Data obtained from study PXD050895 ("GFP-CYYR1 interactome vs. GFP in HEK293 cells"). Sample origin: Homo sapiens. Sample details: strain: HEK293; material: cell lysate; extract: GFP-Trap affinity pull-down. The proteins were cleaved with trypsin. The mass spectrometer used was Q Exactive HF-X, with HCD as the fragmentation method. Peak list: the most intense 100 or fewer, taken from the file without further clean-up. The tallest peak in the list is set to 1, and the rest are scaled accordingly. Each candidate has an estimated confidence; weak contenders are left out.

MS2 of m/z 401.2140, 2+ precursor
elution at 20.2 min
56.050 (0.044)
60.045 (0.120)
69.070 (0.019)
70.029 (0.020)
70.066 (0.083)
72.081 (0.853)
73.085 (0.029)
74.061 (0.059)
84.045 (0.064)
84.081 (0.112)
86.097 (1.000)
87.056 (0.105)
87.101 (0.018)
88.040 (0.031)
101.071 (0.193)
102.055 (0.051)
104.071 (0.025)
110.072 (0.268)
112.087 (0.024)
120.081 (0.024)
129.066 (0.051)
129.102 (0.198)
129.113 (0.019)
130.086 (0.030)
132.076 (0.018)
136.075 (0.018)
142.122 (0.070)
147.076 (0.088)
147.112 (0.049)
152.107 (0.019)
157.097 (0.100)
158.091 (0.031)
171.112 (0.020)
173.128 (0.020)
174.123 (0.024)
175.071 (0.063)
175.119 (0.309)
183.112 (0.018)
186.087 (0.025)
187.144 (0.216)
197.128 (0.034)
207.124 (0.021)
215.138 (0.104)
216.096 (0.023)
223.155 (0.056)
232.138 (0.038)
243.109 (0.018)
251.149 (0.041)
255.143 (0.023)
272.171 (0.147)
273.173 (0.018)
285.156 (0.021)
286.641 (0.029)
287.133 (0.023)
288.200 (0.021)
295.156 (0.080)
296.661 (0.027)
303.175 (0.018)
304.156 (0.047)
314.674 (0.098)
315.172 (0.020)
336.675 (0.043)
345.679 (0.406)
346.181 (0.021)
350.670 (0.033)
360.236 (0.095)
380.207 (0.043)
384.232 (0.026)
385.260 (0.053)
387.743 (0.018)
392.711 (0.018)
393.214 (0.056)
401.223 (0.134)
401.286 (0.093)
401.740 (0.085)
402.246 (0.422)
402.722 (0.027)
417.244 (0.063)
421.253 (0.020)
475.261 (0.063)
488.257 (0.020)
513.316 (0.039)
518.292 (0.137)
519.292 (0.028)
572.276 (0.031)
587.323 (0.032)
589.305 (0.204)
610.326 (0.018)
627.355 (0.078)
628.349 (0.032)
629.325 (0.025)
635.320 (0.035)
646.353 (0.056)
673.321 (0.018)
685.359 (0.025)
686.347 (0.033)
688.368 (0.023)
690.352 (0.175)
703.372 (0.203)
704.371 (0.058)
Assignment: SSNQLPR
Estimated confidence: 0.98
Formula: C32H56N12O12
Theoretical neutral mass: 800.4141 Da
Organism: Homo sapiens
Order not fixed by the main ion series: none
Assignments:
175.119: y1
272.171: y2
385.260: y3
513.316: y4
627.355: y5
175.071: b2
158.091: y1-NH3
255.143: y2-NH3
610.326: y5-NH3
60.045: a1
147.076: a2
70.066: imm(P)
84.045: imm(Q-NH3)
86.097: imm(L/I)
87.056: imm(N)
101.071: imm(Q)
112.087: imm(R-NH3)
129.113: imm(R)
87.101: imm(L/I) M+1
273.173: y2 M+1
Further peaks fit a co-eluting peptide: VGQTIER (2+), giving b2 157.097, b3 285.156, y3 417.244, y4 518.292, y5 646.353, y6 703.372